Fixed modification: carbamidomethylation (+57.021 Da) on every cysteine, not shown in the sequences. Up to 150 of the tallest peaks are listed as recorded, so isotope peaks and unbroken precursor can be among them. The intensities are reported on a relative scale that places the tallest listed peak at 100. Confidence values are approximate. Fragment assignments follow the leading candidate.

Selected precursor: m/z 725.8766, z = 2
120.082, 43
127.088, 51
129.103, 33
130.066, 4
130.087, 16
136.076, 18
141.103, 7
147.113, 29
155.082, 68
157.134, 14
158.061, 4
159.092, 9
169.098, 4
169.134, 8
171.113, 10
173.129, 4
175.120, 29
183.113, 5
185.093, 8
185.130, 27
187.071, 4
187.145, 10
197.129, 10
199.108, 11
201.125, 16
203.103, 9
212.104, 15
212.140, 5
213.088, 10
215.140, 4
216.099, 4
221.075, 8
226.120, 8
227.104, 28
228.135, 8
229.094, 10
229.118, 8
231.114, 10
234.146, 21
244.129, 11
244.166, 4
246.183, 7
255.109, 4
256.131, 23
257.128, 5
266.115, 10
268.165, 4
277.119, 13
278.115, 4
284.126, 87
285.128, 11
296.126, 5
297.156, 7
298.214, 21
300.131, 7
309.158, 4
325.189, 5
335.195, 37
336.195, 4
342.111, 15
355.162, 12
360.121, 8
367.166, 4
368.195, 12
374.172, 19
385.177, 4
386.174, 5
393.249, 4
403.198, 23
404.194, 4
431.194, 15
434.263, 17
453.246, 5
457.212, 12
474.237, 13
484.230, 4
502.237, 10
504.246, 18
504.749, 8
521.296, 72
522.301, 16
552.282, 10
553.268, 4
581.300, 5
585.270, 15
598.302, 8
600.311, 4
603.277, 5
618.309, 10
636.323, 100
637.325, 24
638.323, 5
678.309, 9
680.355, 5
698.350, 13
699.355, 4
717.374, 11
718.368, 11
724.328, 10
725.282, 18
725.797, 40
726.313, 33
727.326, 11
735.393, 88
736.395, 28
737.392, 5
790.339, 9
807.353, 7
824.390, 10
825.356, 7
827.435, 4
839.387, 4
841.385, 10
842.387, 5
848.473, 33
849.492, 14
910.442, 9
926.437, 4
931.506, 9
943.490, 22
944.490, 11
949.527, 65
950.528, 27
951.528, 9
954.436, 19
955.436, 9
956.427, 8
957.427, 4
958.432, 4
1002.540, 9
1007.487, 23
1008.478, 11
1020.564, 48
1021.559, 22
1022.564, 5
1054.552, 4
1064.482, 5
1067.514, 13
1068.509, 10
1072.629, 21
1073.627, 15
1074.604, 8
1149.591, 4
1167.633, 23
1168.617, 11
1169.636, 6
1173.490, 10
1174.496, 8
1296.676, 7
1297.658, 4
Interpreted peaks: 120.08 -> imm(F), 127.09 -> a2, 129.10 -> y1-H2O, 130.09 -> y1-NH3, 147.11 -> y1, 155.08 -> b2, 173.13 -> internal VT-CO, 183.11 -> internal VT-H2O, 187.15 -> internal TI-CO, 197.13 -> internal TI-H2O, 199.11 -> internal PE-CO, 201.13 -> internal VT, 215.14 -> internal TI, 227.10 -> internal PE, 234.15 -> y2, 256.13 -> a3, 266.12 -> b3-H2O, 277.12 -> internal EF, 284.13 -> b3, 285.13 -> b3 iso1, 335.20 -> y3, 336.20 -> y3 iso1, 368.20 -> y7²⁺, 374.17 -> internal PEF, 403.20 -> a4, 431.19 -> b4, 434.26 -> y4, 474.24 -> a5, 502.24 -> b5, 521.30 -> y5, 522.30 -> y5 iso1, 585.27 -> b6-H2O, 603.28 -> b6, 618.31 -> y6-H2O, 636.32 -> y6, 637.33 -> y6 iso1, 638.32 -> y6 iso2, 698.35 -> b7-H2O, 699.36 -> b7-H2O iso1, 718.37 -> y7-NH3, 735.39 -> y7, 736.40 -> y7 iso1, 737.39 -> y7 iso2, 848.47 -> y8, 931.51 -> y9-H2O, 949.53 -> y9, 950.53 -> y9 iso1, 951.53 -> y9 iso2, 1020.56 -> y10, 1021.56 -> y10 iso1, 1022.56 -> y10 iso2, 1167.63 -> y11, 1296.68 -> y12
Peptide matches:
  GPEFATIVN(deam)SVTSK (0.99)
Chemical formula: C64H103N15O23; Calculated mass: 1449.7351 Da; Precursor mass error: +2.4 ppm; Share of listed intensity explained: 58%; Bonds covered: 12 of 13; From protein: Triosephosphate isomerase, chloroplastic (TIM, Q9SKP6); Neutral mass: 1449.739 Da

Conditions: The origin of the sample is Arabidopsis thaliana. Sample details: strain: Col-0; genotype: wild type; material: seedlings (cotyledons); treatment: lincomycin; time: 6 days after sowing; extract: soluble protein fraction. The proteins underwent trypsin digestion. Instrument = Q Exactive.